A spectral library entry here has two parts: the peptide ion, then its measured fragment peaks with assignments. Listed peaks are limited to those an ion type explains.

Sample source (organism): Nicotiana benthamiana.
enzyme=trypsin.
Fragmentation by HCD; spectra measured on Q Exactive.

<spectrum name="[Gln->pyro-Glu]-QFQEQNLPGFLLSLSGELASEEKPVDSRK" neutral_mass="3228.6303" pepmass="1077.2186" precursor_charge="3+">
<Mz>197.1279 228.1338 231.1116 240.0960 243.1089 258.1086 259.1085 354.1393 356.1916 359.1718 372.1523 387.1652 390.2431 415.2328 488.2156 516.2077 586.3278 644.2678 701.3934 741.2867 758.3080 829.4797 853.3889 871.3890 872.9407 916.4764 916.9699 973.0147 973.5154 1029.5502 1131.5922 1171.1190 1180.1284 1236.6692 1245.6382 1293.7017 1358.7084 1485.7565 1631.8361</Mz>
<abundance>31 54 32 38 56 141 66 37 33 52 35 324 142 34 51 189 199 40 144 48 217 33 32 353 40 74 92 41 68 97 97 77 999 169 42 155 64 77 62</abundance>
<annotation>"PV internal" "NL internal" "a2" "QE-H2O internal" "QN internal" "QE internal" "b2" "EQN-H2O internal" "QNL internal" "a3" "EQN internal" "b3" "y3" "LPGF internal" "a4" "b4" "y5-H2O" "b5" "y6" "b6-NH3" "b6" "y7" "b7-H2O" "b7" "y16 2+" "y17 2+" "y17 2+ iso1" "y18 2+" "y18 2+ iso1" "y19 2+" "y21 2+" "y22-H2O 2+" "y22 2+" "y23 2+" "y11" "y24 2+" "y12" "b13" "y15"</annotation>
</spectrum>
Reliability: 0.99

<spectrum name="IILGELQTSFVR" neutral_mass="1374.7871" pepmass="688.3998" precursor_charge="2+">
<Mz>171.1122 175.1186 187.0710 199.1800 227.1747 242.1495 243.1330 274.1866 284.1959 300.1544 340.2590 397.2792 413.2379 421.2541 498.3280 508.2869 526.3237 566.3115 575.3181 609.3339 719.3804 720.3658 737.3920 850.4755 961.5072 979.5168 1018.5305 1019.5203 1036.5387 1131.6155 1149.6224 1262.7101</Mz>
<abundance>56 92 28 656 430 20 17 24 20 163 20 16 76 40 20 84 37 21 28 199 21 35 305 337 12 130 28 39 783 22 999 53</abundance>
<annotation>"LG internal" "y1" "GE internal" "a2" "b2" "LQ internal" "EL internal" "y2" "ILG internal" "LGE internal" "b3" "b4" "ILGE internal" "y3" "a5" "y4" "b5" "y10-H2O 2+" "y10 2+" "y5" "y6-H2O" "y6-NH3" "y6" "y7" "y8-H2O" "y8" "y9-H2O" "y9-NH3" "y9" "y10-H2O" "y10" "y11"</annotation>
</spectrum>
Reliability: 0.99

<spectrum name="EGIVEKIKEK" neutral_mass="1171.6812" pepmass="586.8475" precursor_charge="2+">
<Mz>169.0608 171.1130 185.1648 187.0714 213.1591 229.1178 242.1863 258.1443 272.1608 276.1548 282.1439 300.1553 357.2128 370.2820 371.2286 381.2120 386.2391 399.2237 404.2501 428.2663 437.2743 470.2985 493.8160 499.3241 504.7902 510.2541 513.3207 513.8078 517.3355 522.3262 528.2642 577.8434 627.4177 628.3699 645.4291 656.3611 751.4348 756.4628 769.4437 774.4724 855.5317 873.5411 879.5320 897.5413 986.6271 1008.5768 1026.5898</Mz>
<abundance>86 34 57 351 44 66 26 229 91 143 79 368 31 37 93 122 48 58 225 55 189 76 105 99 32 38 31 42 198 205 35 999 49 49 278 40 157 138 115 599 69 710 44 30 50 89 116</abundance>
<annotation>"b2-H2O" "GI internal" "IV-CO internal" "b2" "IV internal" "VE internal" "KI internal" "y2-H2O" "a3" "y2" "b3-H2O" "b3" "VEK internal" "KIK internal" "a4" "b4-H2O" "y3-H2O" "b4" "y3" "y7-H2O 2+" "y7 2+" "IVEK internal" "y8 2+" "y4-H2O" "b9-H2O 2+" "b5-H2O" "y9-H2O 2+" "y9-NH3 2+" "y4" "y9 2+" "b5" "p-H2O 2+" "y5-H2O" "a6" "y5" "b6" "b7-H2O" "y6-H2O" "b7" "y6" "y7-H2O" "y7" "b8-H2O" "b8" "y8" "b9-H2O" "b9"</annotation>
</spectrum>
Reliability: 0.99